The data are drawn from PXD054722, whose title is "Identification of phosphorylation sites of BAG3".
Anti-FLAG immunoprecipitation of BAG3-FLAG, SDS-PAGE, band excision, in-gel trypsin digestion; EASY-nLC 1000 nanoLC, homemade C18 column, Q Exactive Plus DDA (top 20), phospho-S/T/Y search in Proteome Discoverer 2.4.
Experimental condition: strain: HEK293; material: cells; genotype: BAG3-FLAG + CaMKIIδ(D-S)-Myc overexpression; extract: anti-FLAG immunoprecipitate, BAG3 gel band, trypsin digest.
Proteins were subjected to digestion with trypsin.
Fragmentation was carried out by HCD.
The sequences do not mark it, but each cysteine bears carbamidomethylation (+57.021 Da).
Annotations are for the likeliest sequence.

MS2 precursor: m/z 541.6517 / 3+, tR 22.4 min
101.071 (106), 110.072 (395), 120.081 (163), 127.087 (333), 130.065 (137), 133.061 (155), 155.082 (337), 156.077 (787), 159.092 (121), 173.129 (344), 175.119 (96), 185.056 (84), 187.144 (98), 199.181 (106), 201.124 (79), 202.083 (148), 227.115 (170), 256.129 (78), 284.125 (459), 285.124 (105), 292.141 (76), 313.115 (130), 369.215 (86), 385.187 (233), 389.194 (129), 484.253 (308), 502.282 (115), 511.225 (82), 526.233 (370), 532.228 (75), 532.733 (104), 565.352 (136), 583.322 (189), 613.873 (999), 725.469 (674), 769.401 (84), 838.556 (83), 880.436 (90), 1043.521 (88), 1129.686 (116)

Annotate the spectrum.
175.119: y(1) +R
725.469: y(6)
838.556: y(7) +I
1129.686: y(10) +PGH
565.352: y(10)^2
613.873: y(11)^2 +P
155.082: b(2) +GP
284.125: b(3) +E
127.087: a(2)
256.129: a(3)
292.141: int PGH
389.194: int PPGH
502.282: int PPGHI
101.071: imm Q
110.072: imm H

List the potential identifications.
1) GPELPPGHIPIQVIR (secure)